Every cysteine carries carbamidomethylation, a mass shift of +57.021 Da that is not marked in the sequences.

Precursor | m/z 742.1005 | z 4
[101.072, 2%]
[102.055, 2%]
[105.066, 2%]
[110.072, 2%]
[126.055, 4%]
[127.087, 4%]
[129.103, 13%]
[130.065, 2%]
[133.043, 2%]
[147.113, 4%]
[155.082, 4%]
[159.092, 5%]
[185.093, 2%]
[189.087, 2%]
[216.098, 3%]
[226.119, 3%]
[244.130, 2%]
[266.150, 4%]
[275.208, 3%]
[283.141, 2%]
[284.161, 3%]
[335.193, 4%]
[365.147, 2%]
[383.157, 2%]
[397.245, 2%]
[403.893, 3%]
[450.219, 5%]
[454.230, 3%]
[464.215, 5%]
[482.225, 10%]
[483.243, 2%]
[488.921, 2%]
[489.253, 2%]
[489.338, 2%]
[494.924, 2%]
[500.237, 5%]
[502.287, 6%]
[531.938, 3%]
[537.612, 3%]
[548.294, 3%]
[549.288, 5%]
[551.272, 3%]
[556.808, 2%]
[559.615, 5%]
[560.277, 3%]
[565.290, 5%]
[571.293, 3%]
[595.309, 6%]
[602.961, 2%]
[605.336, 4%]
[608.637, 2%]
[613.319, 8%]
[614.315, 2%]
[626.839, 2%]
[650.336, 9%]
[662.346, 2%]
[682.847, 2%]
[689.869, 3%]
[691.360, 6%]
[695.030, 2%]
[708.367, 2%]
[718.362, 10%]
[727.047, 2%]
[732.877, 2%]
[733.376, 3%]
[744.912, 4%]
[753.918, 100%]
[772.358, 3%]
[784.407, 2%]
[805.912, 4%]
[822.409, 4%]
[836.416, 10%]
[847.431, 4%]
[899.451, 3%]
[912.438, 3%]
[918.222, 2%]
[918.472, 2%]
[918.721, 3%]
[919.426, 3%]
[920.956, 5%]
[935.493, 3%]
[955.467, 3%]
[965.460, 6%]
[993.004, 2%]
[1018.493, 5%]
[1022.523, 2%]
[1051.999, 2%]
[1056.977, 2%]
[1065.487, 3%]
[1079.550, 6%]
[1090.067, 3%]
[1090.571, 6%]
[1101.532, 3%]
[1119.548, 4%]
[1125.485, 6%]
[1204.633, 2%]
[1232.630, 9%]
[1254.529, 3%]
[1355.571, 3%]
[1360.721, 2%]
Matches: {"LRQ(deam)RPYGSHRETQTECEWTVDTSK": "75%", "LRQRPYGSHRETQ(deam)TECEWTVDTSK": "15%"}
Too few site-determining ions to place the modification firmly.
Source protein: Desmoplakin (DSP, P15924)
What each peak is for the leading candidate:
y1 +K: 147.113
y3 +TS: 335.193
y4 +D: 450.219
y5 +V: 549.288
y6 +T: 650.336
y7 +W: 836.416
y8 +E: 965.460
y9 +C: 1125.485
y10 +E: 1254.529
y11 +T: 1355.571
b10(2+): 626.839
b11(2+) +E: 691.360
b12(3+) +T: 494.924
b13(2+) +Q: 805.912
b13(3+): 537.612
b14(3+) +T: 571.293
b15(2+) +E: 920.956
b17(2+) +CE: 1065.487
y1-H2O: 129.103
b2-NH3(2+): 127.087
b9-NH3: 1079.550
b11-NH3(2+): 682.847
b12-H2O(2+): 732.877
b12-NH3(2+): 733.376
b14-H2O(2+): 847.431
b15-NH3(2+): 912.438
b17-NH3(2+): 1056.977
Q immonium: 101.072
E immonium: 102.055
H immonium: 110.072
C(cam) immonium: 133.043

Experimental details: The sample is from Homo sapiens. Recorded for this sample: material: stimulated saliva; extract: LysC and trypsin digest; method: nano-LC C18 reversed phase, Q Exactive HF, top12 DDA HCD. Protein cleavage by trypsin. Fragmentation method: HCD.